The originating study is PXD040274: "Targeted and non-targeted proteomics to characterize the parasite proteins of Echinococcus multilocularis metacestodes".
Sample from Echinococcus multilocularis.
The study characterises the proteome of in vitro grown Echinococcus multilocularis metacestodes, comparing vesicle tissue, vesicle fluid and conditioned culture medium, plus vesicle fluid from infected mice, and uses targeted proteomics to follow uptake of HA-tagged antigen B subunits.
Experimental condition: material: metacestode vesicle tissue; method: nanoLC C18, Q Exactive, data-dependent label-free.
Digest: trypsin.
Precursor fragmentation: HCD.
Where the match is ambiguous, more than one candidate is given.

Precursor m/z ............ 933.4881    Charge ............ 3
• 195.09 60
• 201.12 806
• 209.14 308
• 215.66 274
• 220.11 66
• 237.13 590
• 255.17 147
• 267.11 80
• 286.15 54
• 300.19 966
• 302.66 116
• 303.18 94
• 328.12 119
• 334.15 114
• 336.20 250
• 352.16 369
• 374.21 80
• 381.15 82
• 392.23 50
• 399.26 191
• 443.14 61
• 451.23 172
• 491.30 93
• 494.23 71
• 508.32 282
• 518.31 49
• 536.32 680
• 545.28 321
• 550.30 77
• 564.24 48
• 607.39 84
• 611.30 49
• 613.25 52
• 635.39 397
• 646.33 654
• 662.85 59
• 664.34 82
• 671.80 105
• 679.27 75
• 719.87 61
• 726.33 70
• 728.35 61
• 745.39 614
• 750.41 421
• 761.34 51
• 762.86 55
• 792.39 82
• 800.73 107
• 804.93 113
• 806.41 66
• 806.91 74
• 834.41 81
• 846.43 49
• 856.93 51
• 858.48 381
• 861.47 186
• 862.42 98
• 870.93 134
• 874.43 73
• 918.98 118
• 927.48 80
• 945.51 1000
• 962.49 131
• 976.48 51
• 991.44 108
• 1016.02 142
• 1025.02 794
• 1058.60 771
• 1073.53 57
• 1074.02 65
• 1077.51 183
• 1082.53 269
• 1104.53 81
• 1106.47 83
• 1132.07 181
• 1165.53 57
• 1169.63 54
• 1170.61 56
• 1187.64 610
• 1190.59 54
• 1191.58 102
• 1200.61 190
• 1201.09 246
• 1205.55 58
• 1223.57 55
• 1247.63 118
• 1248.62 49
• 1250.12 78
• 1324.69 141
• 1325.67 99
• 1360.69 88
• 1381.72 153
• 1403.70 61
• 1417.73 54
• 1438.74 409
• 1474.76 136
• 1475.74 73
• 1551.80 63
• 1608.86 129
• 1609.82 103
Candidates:
1. SLVVHVDPDDLGLGGHELSLVTGNAGAR (confidence 0.99)
Mods: none; Formula: C120H196N36O41; Monoisotopic mass: 2797.4359 Da; Error: +2.4 ppm; Intensity explained: 82%; Bond coverage: 22 of 27; Residues the ladder does not order: S1-L2, P8-D9, G23-N24, G26-R28
Matched peaks: 195.09 is internal GH | 201.12 is b2 | 209.14 is internal VH-CO | 237.13 is internal VH | 267.11 is internal HE | 300.19 is b3 | 303.18 is y3 | 328.12 is internal DPD | 336.20 is internal VVH | 352.16 is internal HVD | 374.21 is y4 | 381.15 is internal GGHE | 399.26 is b4 | 443.14 is internal DPDD | 451.23 is internal VHVD | 508.32 is a5 | 518.31 is b5-H2O | 536.32 is b5 | 545.28 is y6 | 607.39 is a6 | 635.39 is b6 | 646.33 is y7 | 662.85 is y13++ | 719.87 is y15++ | 745.39 is y8 | 750.41 is b7 | 804.93 is y17++ | 806.41 is b16++ | 806.91 is b16++ iso1 | 858.48 is y9 | 861.47 is y18++ | 870.93 is b17++ | 918.98 is y19++ | 927.48 is b18++ | 945.51 is y10 | 962.49 is b9 | 1016.02 is y21-H2O++ | 1025.02 is y21++ | 1058.60 is y11 | 1073.53 is y22-H2O++ | 1074.02 is y22-NH3++ | 1077.51 is b10 | 1082.53 is y22++ | 1132.07 is y23++ | 1169.63 is y12-H2O | 1170.61 is y12-NH3 | 1187.64 is y12 | 1190.59 is b11 | 1191.58 is y24-H2O++ | 1200.61 is y24++ | 1247.63 is b12 | 1250.12 is y25++ | 1324.69 is y13 | 1360.69 is b13 | 1381.72 is y14 | 1417.73 is b14 | 1438.74 is y15 | 1474.76 is b15 | 1551.80 is y16 | 1608.86 is y17